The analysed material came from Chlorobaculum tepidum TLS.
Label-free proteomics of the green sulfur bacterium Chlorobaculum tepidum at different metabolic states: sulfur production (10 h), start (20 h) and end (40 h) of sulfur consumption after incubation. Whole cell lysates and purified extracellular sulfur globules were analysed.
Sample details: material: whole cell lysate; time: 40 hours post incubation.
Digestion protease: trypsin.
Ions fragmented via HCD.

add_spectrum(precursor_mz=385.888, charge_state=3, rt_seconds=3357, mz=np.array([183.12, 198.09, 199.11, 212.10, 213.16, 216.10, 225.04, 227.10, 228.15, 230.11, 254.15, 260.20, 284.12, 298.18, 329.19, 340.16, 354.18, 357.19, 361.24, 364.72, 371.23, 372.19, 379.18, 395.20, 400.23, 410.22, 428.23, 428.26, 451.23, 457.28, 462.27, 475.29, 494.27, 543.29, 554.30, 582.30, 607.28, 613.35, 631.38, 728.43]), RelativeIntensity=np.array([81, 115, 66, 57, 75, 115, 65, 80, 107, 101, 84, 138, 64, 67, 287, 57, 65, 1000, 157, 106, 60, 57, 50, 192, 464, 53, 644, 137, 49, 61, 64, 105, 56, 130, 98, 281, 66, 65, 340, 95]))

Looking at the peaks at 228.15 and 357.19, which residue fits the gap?
The residue matching the gap of 129.04 is glutamate (E), residue mass 129.04.

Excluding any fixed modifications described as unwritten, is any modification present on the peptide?
The answer is no.

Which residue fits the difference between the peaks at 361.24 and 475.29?
The gap amounts to 114.05; the matching residue is asparagine (N) at residue mass 114.04.

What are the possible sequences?
RAEAPGVNTLK
How sure: very strong

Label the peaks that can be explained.
internal-NT-H2O at 198.09; internal-NT at 216.10; b2 at 228.15; internal-PGV at 254.15; y2 at 260.20; a3 at 329.19; b3-NH3 at 340.16; b3 at 357.19; y3 at 361.24; y7++ at 364.72; internal-GVNT at 372.19; a4 at 400.23; b4-H2O at 410.22; b4 at 428.23; y4-H2O at 457.28; y4 at 475.29; a6 at 554.30; b6 at 582.30; y6 at 631.38; y7 at 728.43